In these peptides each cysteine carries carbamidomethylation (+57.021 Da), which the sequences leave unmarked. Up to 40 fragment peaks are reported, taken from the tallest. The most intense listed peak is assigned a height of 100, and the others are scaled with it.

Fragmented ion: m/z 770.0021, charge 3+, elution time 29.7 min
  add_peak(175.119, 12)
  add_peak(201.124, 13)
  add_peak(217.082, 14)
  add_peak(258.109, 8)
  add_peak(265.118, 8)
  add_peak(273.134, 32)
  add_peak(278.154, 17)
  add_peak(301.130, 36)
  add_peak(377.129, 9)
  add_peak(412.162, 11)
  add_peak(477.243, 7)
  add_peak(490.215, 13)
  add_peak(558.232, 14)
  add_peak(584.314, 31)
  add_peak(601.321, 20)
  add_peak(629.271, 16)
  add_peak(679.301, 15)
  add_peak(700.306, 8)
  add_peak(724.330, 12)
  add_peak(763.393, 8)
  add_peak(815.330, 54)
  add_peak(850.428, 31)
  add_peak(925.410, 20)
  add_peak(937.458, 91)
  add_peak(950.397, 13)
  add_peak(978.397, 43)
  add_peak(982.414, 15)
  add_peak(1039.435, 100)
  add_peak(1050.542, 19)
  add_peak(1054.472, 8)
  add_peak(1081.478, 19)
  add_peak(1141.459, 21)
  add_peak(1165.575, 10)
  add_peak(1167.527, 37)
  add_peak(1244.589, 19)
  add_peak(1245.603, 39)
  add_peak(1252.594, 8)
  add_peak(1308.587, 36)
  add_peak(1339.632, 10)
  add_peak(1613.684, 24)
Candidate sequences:
1. HYEQAADYYKGEESNSSAMK (0.99)
Modifications: none
Calculated monoisotopic mass: 2306.9750 Da
Intensity explained: 49%
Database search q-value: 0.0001
Protein: Putative soluble NSF attachment protein (SNAP) (A0A3Q0KGK8)
Residues: 139-158
Protein's organism: Schistosoma mansoni
Observed mass: 2306.984 Da
Residues whose order the peaks leave open: H1-Y2, E3-Q4, S14-A18, M19-K20
Ions assigned: int ES at 217.082 | int EQ at 258.109 | a2 at 273.134 | y2 at 278.154 | b2 at 301.130 | b3-H2O at 412.162 | b4 at 558.232 | b5 at 629.271 | b6 at 700.306 | y7 at 724.330 | b7 at 815.330 | a8 at 950.397 | b8 at 978.397 | y9 at 982.414 | y10 at 1039.435 | b9 at 1141.459 | y11 at 1167.527

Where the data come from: Material from Schistosoma mansoni was analysed. Sample details: material: esophageal fragment; time: adult, 45 days after mouse infection. Peptides were generated by digestion with trypsin.